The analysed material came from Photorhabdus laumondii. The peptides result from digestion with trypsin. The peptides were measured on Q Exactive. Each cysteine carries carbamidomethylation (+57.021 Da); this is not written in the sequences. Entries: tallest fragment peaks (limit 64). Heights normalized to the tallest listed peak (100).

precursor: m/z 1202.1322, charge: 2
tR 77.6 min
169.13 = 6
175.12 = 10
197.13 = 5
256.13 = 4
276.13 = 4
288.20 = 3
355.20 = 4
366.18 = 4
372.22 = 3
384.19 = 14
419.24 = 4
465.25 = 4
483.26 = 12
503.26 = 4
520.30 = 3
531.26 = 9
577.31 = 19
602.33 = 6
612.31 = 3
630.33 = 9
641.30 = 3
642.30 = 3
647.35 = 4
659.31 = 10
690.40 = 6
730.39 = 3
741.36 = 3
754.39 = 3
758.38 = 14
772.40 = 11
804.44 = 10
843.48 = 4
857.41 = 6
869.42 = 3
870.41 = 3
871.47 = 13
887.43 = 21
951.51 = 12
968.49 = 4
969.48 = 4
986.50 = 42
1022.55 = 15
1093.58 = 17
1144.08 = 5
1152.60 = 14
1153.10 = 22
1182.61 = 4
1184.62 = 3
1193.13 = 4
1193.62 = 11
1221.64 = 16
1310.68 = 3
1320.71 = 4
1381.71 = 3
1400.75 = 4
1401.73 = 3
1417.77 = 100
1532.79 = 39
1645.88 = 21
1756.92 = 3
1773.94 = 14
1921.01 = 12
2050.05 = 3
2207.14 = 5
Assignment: VPGTQFQLDPVQAAFNIGTMIR
Posterior probability: 0.99
Calculated monoisotopic mass: 2402.2417 Da
Precursor error: +3.4 ppm
Bond coverage: 20 of 21
Source protein: 2-methylcitrate dehydratase (GPY51_04925, A0A6L9JKL9)
Protein's organism: Photorhabdus laumondii
Annotation: 1417.77 -> y13, 986.50 -> b9, 1532.79 -> y14, 1153.10 -> y21++ isotope, 1645.88 -> y15, 577.31 -> y5, 1093.58 -> y10, 1221.64 -> y11, 1022.55 -> y9, 1152.60 -> y21++, 758.38 -> b7, 384.19 -> PGTQ internal, 1773.94 -> y16, 871.47 -> b8, 483.26 -> b5, 1921.01 -> y17, 951.51 -> y8, 1193.62 -> precursor-NH3++, 804.44 -> y7, 175.12 -> y1, 659.31 -> PGTQFQ internal, 630.33 -> b6, 531.26 -> PGTQF internal, 169.13 -> a2, 690.40 -> y6, 602.33 -> a6, 197.13 -> b2, 2207.14 -> y20, 1144.08 -> y21-NH3++, 843.48 -> a8, 969.48 -> b9-NH3, 1193.13 -> precursor-H2O++, 419.24 -> y3, 968.49 -> b9-H2O, 256.13 -> PGT internal, 465.25 -> b5-H2O, 1320.71 -> y12, 1182.61 -> b11, 276.13 -> QF internal, 503.26 -> y4-NH3, 355.20 -> b4, 1756.92 -> y16-NH3, 1381.71 -> b13, 520.30 -> y4, 1310.68 -> b12, 288.20 -> y2, 741.36 -> b7-NH3, 730.39 -> a7, 612.31 -> b6-H2O